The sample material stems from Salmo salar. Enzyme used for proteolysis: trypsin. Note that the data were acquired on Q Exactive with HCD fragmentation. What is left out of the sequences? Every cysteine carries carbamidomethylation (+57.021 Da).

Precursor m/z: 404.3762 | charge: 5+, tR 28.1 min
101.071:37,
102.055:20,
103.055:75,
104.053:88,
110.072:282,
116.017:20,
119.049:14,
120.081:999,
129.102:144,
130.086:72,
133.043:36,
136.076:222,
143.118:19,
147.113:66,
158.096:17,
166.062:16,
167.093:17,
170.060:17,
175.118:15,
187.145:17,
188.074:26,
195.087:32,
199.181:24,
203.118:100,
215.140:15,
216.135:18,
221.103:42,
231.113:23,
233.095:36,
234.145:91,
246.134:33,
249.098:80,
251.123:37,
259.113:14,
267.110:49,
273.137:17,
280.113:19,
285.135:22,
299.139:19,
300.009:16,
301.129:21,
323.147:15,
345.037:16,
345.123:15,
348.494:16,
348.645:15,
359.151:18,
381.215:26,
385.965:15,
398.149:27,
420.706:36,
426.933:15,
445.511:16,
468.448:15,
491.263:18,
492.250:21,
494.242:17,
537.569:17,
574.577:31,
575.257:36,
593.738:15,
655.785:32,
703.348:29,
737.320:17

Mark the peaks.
{"147.113": "y1 +K", "234.145": "y2 +S", "381.215": "y3 +F", "703.348": "y6 +GHQ", "420.706": "y7^2+ +H", "494.242": "y8^2+ +F", "655.785": "y10^2+ +YC", "737.320": "y11^2+ +Y", "537.569": "y12^3+ +H", "129.102": "y1-H2O", "130.086": "y1-NH3", "216.135": "y2-H2O", "491.263": "y4-H2O", "492.250": "y4-NH3", "246.134": "y4-H2O^2+", "251.123": "a2", "167.093": "int. HG-CO", "195.087": "int. HG", "249.098": "int. EH-H2O", "267.110": "int. EH", "285.135": "int. FH", "301.129": "int. HY", "323.147": "int. GHQ", "398.149": "int. MEH", "101.071": "imm(Q)", "102.055": "imm(E)", "104.053": "imm(M)", "110.072": "imm(H)", "120.081": "imm(F)", "133.043": "imm(C(cam))", "136.076": "imm(Y)"}

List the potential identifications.
FMEHYYCFHGHQFSK
Conf.: 0.99

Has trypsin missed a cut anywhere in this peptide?
Count: 0.

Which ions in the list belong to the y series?
y1, y2, y3, y6, y7, y8, y10, y11 and y12.

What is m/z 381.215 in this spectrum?
The ion at m/z 381.215 is y3, corresponding to the last 3 residues (FSK), charge 1+.